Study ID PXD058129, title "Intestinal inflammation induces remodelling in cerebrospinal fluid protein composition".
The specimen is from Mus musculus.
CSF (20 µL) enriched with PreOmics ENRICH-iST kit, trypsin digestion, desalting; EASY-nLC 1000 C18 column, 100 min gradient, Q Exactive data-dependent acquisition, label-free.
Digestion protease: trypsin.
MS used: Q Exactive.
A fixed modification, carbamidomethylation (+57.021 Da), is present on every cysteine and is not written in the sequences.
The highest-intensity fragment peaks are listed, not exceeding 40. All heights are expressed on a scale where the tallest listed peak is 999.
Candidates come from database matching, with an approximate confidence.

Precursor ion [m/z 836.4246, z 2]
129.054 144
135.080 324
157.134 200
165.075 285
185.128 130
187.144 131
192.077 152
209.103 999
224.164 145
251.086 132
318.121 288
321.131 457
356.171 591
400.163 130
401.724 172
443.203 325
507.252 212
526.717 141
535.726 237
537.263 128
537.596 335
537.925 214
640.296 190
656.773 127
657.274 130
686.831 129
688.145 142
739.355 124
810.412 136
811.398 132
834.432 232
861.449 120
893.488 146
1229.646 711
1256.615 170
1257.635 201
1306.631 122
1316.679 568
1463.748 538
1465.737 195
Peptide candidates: {"AHFSPANIVIDSSASR": 0.90}
Mods: none | Chemical formula: C72H114N22O24 | Precursor mass error: -1.8 ppm | From protein: Sulfhydryl oxidase 1 (Qsox1, Q8BND5) | Residues: 537-552 | Protein's organism: Mus musculus | Neutral mass: 1670.835 Da | Stretches of unproven order: A1-H2, P5-I8, V9-D11, S12-R16
What each peak is:
- b2, 209.103
- b3, 356.171
- b4, 443.203
- y5, 507.252
- y8, 834.432
- y12, 1229.646
- y13, 1316.679
- y14, 1463.748